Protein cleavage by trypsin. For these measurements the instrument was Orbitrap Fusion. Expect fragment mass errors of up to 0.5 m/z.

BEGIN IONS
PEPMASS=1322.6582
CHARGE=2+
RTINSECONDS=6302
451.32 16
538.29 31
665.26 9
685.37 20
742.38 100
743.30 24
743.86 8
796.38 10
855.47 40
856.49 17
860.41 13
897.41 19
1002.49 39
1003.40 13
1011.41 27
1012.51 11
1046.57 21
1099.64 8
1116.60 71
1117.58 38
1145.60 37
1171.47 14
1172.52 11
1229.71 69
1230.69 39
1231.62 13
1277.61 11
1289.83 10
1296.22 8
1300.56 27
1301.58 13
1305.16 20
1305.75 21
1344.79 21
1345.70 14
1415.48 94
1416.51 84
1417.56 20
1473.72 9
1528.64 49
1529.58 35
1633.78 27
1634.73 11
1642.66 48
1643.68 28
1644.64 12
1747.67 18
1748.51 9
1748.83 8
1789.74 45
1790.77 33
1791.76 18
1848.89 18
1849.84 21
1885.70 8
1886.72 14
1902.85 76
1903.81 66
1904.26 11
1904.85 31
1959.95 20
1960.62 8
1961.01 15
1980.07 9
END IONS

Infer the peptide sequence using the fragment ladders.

For precursor m/z 1322.6582 and charge 2+: neutral mass 2643.302 Da.

Start at 19.018 (water plus a proton) and follow the y series from the C-terminus:
y1 451.32: +432.30 = K(+304.21)
y2 538.29: +86.97 = S
y3 685.37: +147.08 = F
y4 742.38: +57.01 = G
y5 855.47: +113.09 = L/I
y6 1002.49: +147.02 = F
y7 1116.60: +114.11 = N
y8 1229.71: +113.11 = L/I
y9 1344.79: +115.08 = D
y10 1473.72: +128.93 = E
y11 1633.78: +160.06 = C(+57.02)
y12 1747.67: +113.89 = N
y13 1848.89: +101.22 = T
y14 1980.07: +131.18 = M
Step from the last y ion to MH+: 664.24 = an open gap

Starting from a proton (1.007), the b series reads from the N-terminus:
b ion 665.26: +664.25 = an open gap
b ion 796.38: +131.12 = M
b ion 897.41: +101.03 = T
b ion 1011.41: +114.00 = N
b ion 1171.47: +160.06 = C(+57.02)
b ion 1300.56: +129.09 = E
b ion 1415.48: +114.92 = D
b ion 1528.64: +113.16 = L/I
b ion 1642.66: +114.02 = N
b ion 1789.74: +147.08 = F
b ion 1902.85: +113.11 = L/I
b ion 1959.95: +57.10 = G
Remainder from the last b ion to MH+ minus water: 666.35 = an open gap

Combined: <664.25>MTNC(+57.02)EDLNFLGFSK(+304.21). These steps give only the mass of each gap. L is written for L/I.

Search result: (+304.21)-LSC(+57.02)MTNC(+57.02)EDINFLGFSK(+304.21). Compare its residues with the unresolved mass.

(+304.21)-LSC(+57.02) accounts for the 664.25 gap (calc. 664.354).
Its calculated mass is 2643.299 Da, and the precursor gives 2643.302.

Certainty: 99%
Fragment annotation: y1 451.32; y2 538.29; b3 665.26; y3 685.37; y4 742.38; y4 iso1 743.30; b4 796.38; y5 855.47; y5 iso1 856.49; b5 897.41; y6 1002.49; y6 iso1 1003.40; b6 1011.41; b6 iso1 1012.51; y7-NH3 1099.64; y7 1116.60; y7 iso1 1117.58; b7 1171.47; b7 iso1 1172.52; y8 1229.71; y8 iso1 1230.69; b8 1300.56; b8 iso1 1301.58; y9 1344.79; y9 iso1 1345.70; b9 1415.48; b9 iso1 1416.51; y10 1473.72; b10 1528.64; b10 iso1 1529.58; y11 1633.78; y11 iso1 1634.73; b11 1642.66; b11 iso1 1643.68; y12 1747.67; y12 iso1 1748.51; b12 1789.74; b12 iso1 1790.77; y13 1848.89; y13 iso1 1849.84; b13 1902.85; b13 iso1 1903.81; b14 1959.95; y14 1980.07